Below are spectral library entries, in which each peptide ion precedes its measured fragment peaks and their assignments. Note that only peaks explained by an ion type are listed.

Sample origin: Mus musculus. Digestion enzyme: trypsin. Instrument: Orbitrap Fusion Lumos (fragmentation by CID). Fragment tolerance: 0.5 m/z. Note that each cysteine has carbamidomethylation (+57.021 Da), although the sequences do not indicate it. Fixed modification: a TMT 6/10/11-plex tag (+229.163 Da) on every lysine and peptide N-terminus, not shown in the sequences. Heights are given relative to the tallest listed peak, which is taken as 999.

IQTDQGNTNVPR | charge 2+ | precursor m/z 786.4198
(272.1 67) <y2>
(315.2 96) <a1>
(343.2 123) <b1>
(471.3 179) <b2>
(544.3 93) <a3>
(659.3 249) <a4>
(687.3 999) <b4>
(688.4 87) <b4 iso1>
(757.3 99) <y7>
(777.7 413) <parent-H2O^2+>
(815.4 122) <b5>
(867.4 70) <y8-H2O>
(868.4 159) <y8-NH3>
(885.5 963) <y8>
(886.4 260) <y8 iso1>
(986.4 68) <b7>
(1000.4 106) <y9>
(1101.5 227) <y10>
(1201.6 135) <b9>
(1212.5 109) <y11-NH3>
(1229.5 455) <y11>
(1300.6 248) <b10>
Posterior probability: 99%

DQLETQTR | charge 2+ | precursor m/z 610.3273
(345.1 357) <b1>
(473.2 215) <b2>
(505.3 592) <y4>
(586.3 368) <b3>
(601.5 999) <parent-H2O^2+>
(634.3 134) <y5>
(715.4 813) <b4>
(716.4 122) <b4 iso1>
(747.3 131) <y6>
(816.4 223) <b5>
(875.4 480) <y7>
(944.4 200) <b6>
(1045.4 162) <b7>
Posterior probability: 99%

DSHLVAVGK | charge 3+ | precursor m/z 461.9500
(285.2 68) <b3^2+>
(341.8 371) <b4^2+>
(345.2 19) <b1>
(351.6 21) <y5^2+>
(376.3 102) <y1>
(391.3 539) <b5^2+>
(426.8 999) <b6^2+>
(432.2 22) <b2>
(433.2 438) <y2>
(434.2 54) <y2 iso1>
(476.3 197) <b7^2+>
(504.8 77) <b8^2+>
(532.3 245) <y3>
(533.3 48) <y3 iso1>
(569.2 82) <b3>
(570.2 29) <b3 iso1>
(603.3 285) <y4>
(604.4 67) <y4 iso1>
(682.3 44) <b4>
(702.4 73) <y5>
Posterior probability: 99%

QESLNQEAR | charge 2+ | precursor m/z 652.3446
(246.1 491) <y2>
(330.2 126) <a1>
(358.2 219) <b1>
(459.2 107) <a2>
(487.2 484) <b2>
(503.3 226) <y4>
(574.2 203) <b3>
(617.3 98) <y5>
(643.2 215) <parent-H2O^2+>
(687.3 256) <b4>
(730.3 90) <y6>
(801.4 449) <b5>
(802.3 135) <b5 iso1>
(817.3 511) <y7>
(818.4 157) <y7 iso1>
(929.4 264) <b6>
(930.5 109) <b6 iso1>
(946.5 444) <y8>
(947.4 126) <y8 iso1>
(1041.5 89) <b7-NH3>
(1058.5 999) <b7>
(1059.5 244) <b7 iso1>
(1129.5 349) <b8>
(1130.5 122) <b8 iso1>
Posterior probability: 99%

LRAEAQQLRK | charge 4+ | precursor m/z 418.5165
(350.3 147) <b4^2+>
(376.2 207) <y1>
(449.8 191) <b6^2+>
(451.3 129) <y5^2+>
(486.9 459) <y6^2+>
(499.6 143) <b2>
(500.4 63) <b2 iso1>
(505.2 999) <b7-H2O^2+ or b7-NH3^2+>
(513.9 243) <b7^2+>
(515.3 240) <y2-NH3>
(516.2 50) <y2-NH3 iso1>
(551.4 121) <y7^2+>
(586.9 124) <y8^2+>
Posterior probability: 99%